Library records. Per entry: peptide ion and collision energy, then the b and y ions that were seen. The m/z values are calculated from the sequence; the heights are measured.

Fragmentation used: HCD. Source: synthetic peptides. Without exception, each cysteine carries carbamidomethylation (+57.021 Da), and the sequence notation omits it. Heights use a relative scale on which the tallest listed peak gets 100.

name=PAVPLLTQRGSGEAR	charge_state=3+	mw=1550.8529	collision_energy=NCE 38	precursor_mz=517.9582
m/z:169.097 height:67 ann:b2
m/z:175.119 height:24 ann:y1
m/z:246.156 height:24 ann:y2
m/z:268.166 height:8 ann:b3
m/z:432.220 height:1 ann:y4
m/z:481.244 height:4 ann:y9++
m/z:517.311 height:1 ann:b10++
m/z:519.252 height:1 ann:y5
m/z:537.786 height:10 ann:y10++
m/z:576.274 height:6 ann:y6
m/z:594.328 height:10 ann:y11++
m/z:642.855 height:100 ann:y12++
m/z:692.389 height:14 ann:y13++
m/z:727.907 height:18 ann:y14++
$$$$

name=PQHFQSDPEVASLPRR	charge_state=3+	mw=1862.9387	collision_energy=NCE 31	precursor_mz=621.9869
m/z:175.119 height:7 ann:y1
m/z:214.640 height:1 ann:y3++
m/z:226.119 height:17 ann:b2
m/z:314.698 height:1 ann:y5++
m/z:350.217 height:1 ann:y6++
m/z:363.172 height:13 ann:b6++
m/z:363.178 height:13 ann:b3
m/z:399.751 height:10 ann:y7++
m/z:428.273 height:6 ann:y3
m/z:510.246 height:4 ann:b4
m/z:512.799 height:100 ann:y9++
m/z:533.733 height:4 ann:b9++
m/z:541.357 height:1 ann:y4
m/z:570.312 height:3 ann:y10++
m/z:583.267 height:2 ann:b10++
m/z:613.828 height:13 ann:y11++
m/z:628.389 height:3 ann:y5
m/z:638.305 height:2 ann:b5
m/z:677.857 height:23 ann:y12++
m/z:699.426 height:3 ann:y6
m/z:751.392 height:46 ann:y13++
m/z:798.494 height:1 ann:y7
m/z:819.921 height:43 ann:y14++
m/z:840.363 height:13 ann:b7
m/z:883.950 height:2 ann:y15++
m/z:1024.590 height:9 ann:y9
m/z:1066.459 height:3 ann:b9
$$$$

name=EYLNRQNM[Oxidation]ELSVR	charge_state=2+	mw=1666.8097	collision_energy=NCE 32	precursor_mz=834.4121
m/z:175.119 height:100 ann:y1
m/z:274.187 height:12 ann:y2
m/z:293.113 height:30 ann:b2
m/z:361.219 height:29 ann:y3
m/z:474.303 height:62 ann:y4
m/z:597.764 height:6 ann:b9++
m/z:603.346 height:15 ann:y5
m/z:676.341 height:22 ann:b5
m/z:697.822 height:6 ann:b11++
m/z:769.891 height:55 ann:y12++
m/z:804.400 height:8 ann:b6
m/z:864.424 height:9 ann:y7
m/z:918.443 height:6 ann:b7
m/z:992.483 height:16 ann:y8
m/z:1194.521 height:20 ann:b9
m/z:1307.605 height:13 ann:b10
m/z:1493.705 height:8 ann:b12
$$$$

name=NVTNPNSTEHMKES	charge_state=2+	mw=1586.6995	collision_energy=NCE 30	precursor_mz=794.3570
m/z:106.050 height:1 ann:y1
m/z:214.119 height:75 ann:b2
m/z:235.092 height:2 ann:y2
m/z:315.166 height:23 ann:b3
m/z:363.187 height:15 ann:y3
m/z:429.209 height:7 ann:b4
m/z:494.228 height:9 ann:y4
m/z:526.262 height:3 ann:b5
m/z:580.256 height:41 ann:y10++
m/z:631.287 height:15 ann:y5
m/z:637.278 height:12 ann:y11++
m/z:687.801 height:22 ann:y12++
m/z:741.836 height:6 ann:b13++
m/z:760.329 height:5 ann:y6
m/z:861.377 height:6 ann:y7
m/z:948.409 height:11 ann:y8
m/z:1062.452 height:8 ann:y9
m/z:1094.486 height:3 ann:b10
m/z:1159.505 height:100 ann:y10
m/z:1225.527 height:3 ann:b11
m/z:1273.548 height:26 ann:y11
m/z:1374.595 height:37 ann:y12
$$$$

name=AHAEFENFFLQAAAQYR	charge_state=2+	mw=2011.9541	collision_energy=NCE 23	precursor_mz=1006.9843
m/z:175.119 height:20 ann:y1
m/z:209.103 height:100 ann:b2
m/z:280.140 height:69 ann:b3
m/z:338.182 height:49 ann:y2
m/z:409.183 height:64 ann:b4
m/z:537.278 height:65 ann:y4
m/z:556.251 height:81 ann:b5
m/z:608.315 height:53 ann:y5
m/z:679.352 height:72 ann:y6
m/z:685.294 height:68 ann:b6
m/z:799.337 height:20 ann:b7
m/z:807.411 height:59 ann:y7
m/z:902.936 height:17 ann:y15++
m/z:920.495 height:63 ann:y8
m/z:946.405 height:82 ann:b8
m/z:971.466 height:50 ann:y16++
m/z:1067.563 height:90 ann:y9
m/z:1093.474 height:75 ann:b9
m/z:1206.558 height:71 ann:b10
m/z:1214.632 height:29 ann:y10
m/z:1328.675 height:80 ann:y11
m/z:1334.616 height:27 ann:b11
m/z:1405.654 height:16 ann:b12
m/z:1457.717 height:70 ann:y12
m/z:1476.691 height:58 ann:b13
m/z:1547.728 height:21 ann:b14
m/z:1604.786 height:75 ann:y13
m/z:1675.786 height:17 ann:b15
m/z:1733.828 height:46 ann:y14
m/z:1804.865 height:95 ann:y15
$$$$